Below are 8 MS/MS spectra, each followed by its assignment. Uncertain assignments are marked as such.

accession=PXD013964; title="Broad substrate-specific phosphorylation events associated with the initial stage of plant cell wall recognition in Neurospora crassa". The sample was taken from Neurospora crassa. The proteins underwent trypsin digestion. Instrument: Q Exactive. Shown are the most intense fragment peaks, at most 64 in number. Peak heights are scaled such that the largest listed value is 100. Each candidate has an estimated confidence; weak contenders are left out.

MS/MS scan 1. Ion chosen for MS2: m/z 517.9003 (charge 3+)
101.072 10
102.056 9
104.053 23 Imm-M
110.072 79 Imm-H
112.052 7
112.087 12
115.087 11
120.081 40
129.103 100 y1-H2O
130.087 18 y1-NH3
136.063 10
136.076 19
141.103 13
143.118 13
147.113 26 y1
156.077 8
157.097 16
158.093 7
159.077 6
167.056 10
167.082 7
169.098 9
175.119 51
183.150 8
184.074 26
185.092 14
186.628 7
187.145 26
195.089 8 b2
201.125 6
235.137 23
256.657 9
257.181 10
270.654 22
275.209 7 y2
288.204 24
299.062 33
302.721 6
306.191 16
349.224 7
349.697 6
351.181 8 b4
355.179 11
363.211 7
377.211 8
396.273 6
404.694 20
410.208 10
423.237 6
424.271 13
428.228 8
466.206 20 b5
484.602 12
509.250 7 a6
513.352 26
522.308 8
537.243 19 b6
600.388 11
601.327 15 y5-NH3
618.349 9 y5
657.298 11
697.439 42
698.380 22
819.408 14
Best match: HGGVDAMS[Phospho]VDDLKK
Assignment confidence: near certain, 99%
Could also be: none in contention

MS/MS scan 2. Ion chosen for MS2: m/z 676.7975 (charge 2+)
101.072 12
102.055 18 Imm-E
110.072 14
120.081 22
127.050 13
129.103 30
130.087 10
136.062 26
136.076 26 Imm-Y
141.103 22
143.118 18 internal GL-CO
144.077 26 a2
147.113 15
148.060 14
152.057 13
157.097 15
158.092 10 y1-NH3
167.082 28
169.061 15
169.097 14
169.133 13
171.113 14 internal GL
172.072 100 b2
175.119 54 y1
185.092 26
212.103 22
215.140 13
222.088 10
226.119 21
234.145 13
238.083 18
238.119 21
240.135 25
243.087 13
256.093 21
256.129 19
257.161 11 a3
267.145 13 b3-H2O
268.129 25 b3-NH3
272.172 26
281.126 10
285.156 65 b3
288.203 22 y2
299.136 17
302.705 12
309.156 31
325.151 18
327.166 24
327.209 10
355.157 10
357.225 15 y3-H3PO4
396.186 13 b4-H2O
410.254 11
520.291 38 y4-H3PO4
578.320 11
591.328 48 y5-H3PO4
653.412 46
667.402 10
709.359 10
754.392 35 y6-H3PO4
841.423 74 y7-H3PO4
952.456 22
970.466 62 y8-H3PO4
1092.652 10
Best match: NGLESYAYS[Phospho]LR
Assignment confidence: near certain, 99%
Could also be: none in contention

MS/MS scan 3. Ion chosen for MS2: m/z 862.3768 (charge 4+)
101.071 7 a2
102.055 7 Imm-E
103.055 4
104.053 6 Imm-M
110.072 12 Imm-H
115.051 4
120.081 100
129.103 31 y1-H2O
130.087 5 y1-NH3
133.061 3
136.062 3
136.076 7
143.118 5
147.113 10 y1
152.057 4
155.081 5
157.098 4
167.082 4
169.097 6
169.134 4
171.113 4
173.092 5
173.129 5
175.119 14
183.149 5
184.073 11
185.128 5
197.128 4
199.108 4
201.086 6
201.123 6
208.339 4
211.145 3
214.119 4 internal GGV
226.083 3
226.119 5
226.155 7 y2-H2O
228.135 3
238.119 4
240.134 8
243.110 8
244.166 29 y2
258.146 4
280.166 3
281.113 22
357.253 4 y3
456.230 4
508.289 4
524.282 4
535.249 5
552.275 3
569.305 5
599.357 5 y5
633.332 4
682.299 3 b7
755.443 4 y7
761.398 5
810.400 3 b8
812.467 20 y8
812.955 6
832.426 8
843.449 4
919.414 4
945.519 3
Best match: AGMDGLHKPEDDLMET[Phospho]DEEGGGGGGVGGVNQIPK
Assignment confidence: toss-up, 60%
Could also be: none in contention

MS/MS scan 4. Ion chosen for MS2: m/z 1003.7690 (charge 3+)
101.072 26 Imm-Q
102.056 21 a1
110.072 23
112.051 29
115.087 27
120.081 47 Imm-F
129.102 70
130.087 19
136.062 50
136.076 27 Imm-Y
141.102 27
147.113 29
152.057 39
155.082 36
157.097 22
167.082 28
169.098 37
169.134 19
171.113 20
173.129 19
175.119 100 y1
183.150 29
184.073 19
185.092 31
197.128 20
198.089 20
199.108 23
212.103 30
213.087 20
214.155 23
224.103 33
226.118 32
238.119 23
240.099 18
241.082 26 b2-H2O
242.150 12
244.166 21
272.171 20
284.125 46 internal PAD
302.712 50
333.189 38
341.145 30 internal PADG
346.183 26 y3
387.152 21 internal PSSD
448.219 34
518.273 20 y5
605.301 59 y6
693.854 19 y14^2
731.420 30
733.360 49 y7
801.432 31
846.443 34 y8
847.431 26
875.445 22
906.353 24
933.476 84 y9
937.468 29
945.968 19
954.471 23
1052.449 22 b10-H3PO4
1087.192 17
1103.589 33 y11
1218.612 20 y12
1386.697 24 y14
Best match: EEYRFS[Phospho]GGSGPSSDSPADGLSLQSTAGNR
Assignment confidence: toss-up, 40%
Could also be: EEYRFSGGS[Phospho]GPSSDSPADGLSLQSTAGNR (long shot, 30%); EEYRFSGGSGPSSDS[Phospho]PADGLSLQSTAGNR (long shot, 10%)

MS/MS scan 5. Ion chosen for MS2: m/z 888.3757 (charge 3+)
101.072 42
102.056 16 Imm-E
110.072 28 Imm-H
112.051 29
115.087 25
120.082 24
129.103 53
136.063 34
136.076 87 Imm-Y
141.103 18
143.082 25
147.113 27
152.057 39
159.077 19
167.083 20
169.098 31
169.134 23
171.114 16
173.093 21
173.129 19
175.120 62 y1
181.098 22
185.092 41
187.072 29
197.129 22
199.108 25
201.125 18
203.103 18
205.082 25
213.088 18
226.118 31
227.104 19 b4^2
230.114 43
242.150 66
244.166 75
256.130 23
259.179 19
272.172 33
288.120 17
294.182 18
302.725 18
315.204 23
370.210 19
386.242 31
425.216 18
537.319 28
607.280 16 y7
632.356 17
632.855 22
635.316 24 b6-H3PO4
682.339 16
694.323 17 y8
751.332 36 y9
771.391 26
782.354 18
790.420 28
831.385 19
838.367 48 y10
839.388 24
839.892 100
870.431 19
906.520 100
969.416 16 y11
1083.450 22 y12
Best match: DTVHVT[Phospho]PTAESAAGYNMSGSGSGSGSR
Assignment confidence: likely, 70%
Could also be: DT[Phospho]VHVTPTAESAAGYNMSGSGSGSGSR (long shot, 15%)

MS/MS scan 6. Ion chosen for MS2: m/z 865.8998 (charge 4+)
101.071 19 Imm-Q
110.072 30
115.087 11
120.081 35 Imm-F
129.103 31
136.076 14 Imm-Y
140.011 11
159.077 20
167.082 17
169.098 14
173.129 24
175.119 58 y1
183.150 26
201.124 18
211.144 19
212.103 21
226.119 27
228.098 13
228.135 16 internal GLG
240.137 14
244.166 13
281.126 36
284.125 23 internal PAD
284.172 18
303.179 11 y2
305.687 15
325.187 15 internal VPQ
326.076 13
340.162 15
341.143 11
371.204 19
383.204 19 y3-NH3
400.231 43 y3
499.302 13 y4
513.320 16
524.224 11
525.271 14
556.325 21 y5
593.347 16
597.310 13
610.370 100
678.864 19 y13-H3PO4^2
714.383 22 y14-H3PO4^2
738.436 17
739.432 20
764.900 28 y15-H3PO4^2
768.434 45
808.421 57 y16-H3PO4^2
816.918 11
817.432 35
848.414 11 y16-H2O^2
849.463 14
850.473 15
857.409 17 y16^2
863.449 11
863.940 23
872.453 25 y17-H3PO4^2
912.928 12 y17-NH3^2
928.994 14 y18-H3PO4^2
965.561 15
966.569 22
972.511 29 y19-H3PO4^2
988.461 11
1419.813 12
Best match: FSGGSGPSSDSPADGLSLQSTAGNRYS[Phospho]AGLGVPQR
Assignment confidence: very likely, 90%
Could also be: none in contention

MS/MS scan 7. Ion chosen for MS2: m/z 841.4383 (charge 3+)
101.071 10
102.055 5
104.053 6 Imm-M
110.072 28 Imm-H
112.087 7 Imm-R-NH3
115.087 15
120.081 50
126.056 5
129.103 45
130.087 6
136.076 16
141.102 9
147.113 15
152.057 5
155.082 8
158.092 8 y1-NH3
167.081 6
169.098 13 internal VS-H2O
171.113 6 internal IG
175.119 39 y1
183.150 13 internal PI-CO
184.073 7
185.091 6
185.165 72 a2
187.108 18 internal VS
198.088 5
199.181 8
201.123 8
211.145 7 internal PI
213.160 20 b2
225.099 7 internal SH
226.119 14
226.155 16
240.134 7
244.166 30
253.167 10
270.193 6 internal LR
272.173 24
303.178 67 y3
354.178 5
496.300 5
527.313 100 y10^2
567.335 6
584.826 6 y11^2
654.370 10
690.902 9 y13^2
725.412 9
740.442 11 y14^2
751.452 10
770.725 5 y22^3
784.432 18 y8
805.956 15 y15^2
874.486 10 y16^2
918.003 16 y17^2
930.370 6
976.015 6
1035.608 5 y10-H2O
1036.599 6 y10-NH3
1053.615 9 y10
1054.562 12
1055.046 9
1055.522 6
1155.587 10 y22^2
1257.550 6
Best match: LVSDGTDSHMVLVDLRPIGVDGAR
Assignment confidence: near certain, 99%
Could also be: none in contention

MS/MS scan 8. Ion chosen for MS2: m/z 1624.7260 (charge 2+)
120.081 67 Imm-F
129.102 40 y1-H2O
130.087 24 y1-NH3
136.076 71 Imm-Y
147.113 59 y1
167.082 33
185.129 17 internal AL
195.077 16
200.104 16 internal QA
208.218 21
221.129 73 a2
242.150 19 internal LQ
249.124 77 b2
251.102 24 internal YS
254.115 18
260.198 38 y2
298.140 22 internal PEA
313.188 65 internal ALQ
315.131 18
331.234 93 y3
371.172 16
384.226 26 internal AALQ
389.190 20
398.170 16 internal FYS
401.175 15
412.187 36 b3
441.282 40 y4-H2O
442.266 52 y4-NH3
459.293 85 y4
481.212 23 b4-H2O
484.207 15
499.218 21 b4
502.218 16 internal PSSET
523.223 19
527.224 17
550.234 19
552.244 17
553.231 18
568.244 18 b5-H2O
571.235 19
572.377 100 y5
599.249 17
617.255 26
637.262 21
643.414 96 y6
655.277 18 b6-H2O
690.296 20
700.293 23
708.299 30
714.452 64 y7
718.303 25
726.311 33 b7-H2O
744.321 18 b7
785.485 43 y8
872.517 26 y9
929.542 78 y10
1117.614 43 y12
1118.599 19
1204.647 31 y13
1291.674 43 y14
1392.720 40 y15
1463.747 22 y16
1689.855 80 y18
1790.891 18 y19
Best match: TFYSSSAFS[Phospho]PSSETPEATSSGMGSAAALQALK
Assignment confidence: likely, 80%
Could also be: TFYSSSAFSPS[Phospho]SETPEATSSGMGSAAALQALK (long shot, 10%); TFYSSSAFSPSS[Phospho]ETPEATSSGMGSAAALQALK (long shot, 5%)